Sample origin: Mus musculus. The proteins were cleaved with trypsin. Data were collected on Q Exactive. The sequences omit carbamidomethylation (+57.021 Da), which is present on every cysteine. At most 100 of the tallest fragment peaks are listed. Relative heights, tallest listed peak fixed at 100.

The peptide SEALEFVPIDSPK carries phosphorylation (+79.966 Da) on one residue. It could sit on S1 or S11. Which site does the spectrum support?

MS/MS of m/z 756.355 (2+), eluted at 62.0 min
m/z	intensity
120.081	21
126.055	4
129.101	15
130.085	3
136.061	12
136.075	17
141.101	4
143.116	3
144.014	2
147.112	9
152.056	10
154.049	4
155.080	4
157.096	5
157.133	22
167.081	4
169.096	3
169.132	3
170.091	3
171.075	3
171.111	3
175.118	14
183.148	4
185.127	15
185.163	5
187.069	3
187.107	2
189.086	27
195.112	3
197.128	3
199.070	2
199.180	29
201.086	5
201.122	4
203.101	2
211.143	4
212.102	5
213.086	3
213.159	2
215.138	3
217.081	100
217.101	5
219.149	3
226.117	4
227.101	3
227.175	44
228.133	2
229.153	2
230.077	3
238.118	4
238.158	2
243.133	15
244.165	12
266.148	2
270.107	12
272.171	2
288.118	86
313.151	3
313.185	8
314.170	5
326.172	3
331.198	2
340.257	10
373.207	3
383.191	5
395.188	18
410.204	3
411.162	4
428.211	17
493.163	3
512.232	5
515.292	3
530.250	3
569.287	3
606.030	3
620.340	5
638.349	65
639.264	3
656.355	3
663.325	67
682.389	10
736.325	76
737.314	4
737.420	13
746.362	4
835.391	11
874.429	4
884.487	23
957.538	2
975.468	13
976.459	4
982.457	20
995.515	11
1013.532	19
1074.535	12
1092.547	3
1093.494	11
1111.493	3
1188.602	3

The modification is on S11: SEALEFVPIDS(+79.97)PK. Placement on S11 fits b(2) at 217.081, b(3) at 288.118 and y(6) at 736.325; placement on S1 does not.

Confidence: very high, 99%
Peak annotations: 147.112 (y(1)); 244.165 (y(2)); 411.162 (y(3)); 639.264 (y(5)); 736.325 (y(6)); 835.391 (y(7)); 982.457 (y(8)); 1111.493 (y(9)); 217.081 (b(2)); 288.118 (b(3)); 530.250 (b(5)); 129.101 (y(1)-18); 130.085 (y(1)-17); 313.185 (y(3)-98); 428.211 (y(4)-98); 638.349 (y(6)-98); 737.420 (y(7)-98); 884.487 (y(8)-98); 1013.532 (y(9)-98); 1093.494 (y(9)-18); 199.070 (b(2)-18); 270.107 (b(3)-18); 383.191 (b(4)-18); 512.232 (b(5)-18); 189.086 (a(2)); 157.133 (internal AL-28); 169.132 (internal VP-28); 183.148 (internal PI-28); 185.127 (internal AL); 197.128 (internal VP); 201.086 (internal EA); 211.143 (internal PI); 215.138 (internal LE-28); 243.133 (internal LE); 314.170 (internal EAL); 326.172 (internal PID); 493.163 (internal PIDS(+79.97)); 120.081 (imm F)